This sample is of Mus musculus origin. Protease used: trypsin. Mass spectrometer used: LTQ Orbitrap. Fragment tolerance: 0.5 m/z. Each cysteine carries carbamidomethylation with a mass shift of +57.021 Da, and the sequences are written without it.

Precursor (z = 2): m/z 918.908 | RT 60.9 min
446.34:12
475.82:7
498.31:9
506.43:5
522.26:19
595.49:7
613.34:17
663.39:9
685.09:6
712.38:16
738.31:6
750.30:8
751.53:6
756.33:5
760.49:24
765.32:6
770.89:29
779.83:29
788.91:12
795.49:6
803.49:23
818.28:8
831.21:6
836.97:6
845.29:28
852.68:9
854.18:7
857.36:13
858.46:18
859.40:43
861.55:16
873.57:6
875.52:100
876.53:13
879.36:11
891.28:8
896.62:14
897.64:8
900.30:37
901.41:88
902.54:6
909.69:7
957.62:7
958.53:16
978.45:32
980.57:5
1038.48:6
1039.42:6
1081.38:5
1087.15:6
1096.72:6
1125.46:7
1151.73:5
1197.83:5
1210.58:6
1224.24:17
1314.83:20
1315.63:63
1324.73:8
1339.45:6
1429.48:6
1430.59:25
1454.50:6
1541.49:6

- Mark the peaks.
  498.31 -> y4; 613.34 -> y5 +D; 712.38 -> y6 +V; 859.40 -> y7 +F; 958.53 -> y8 +V; 1315.63 -> y11 +PME; 1430.59 -> y12 +D; 779.83 -> y13 2+ +Q; 845.29 -> y14 2+ +M; 522.26 -> b4; 750.30 -> b6 +PM; 879.36 -> b7 +E; 978.45 -> b8 +V; 1125.46 -> b9 +F; 1339.45 -> b11 +VD; 1454.50 -> b12 +D; 770.89 -> y13-H2O 2+

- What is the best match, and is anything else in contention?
  FMQDPMEVFVDDETK(+6)
Certainty: almost certain
Other contenders: none

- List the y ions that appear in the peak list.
  y4, y5, y6, y7, y8, y11, y12, y13 and y14.

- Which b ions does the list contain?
  b4, b6, b7, b8, b9, b11 and b12.

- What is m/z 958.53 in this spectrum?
  At m/z 958.53 the ion is y8, which denotes the last 8 residues (VFVDDETK), charge 1+.

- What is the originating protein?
  ATP-dependent RNA helicase DDX39A (Ddx39a, Q8VDW0), residues 241 to 255.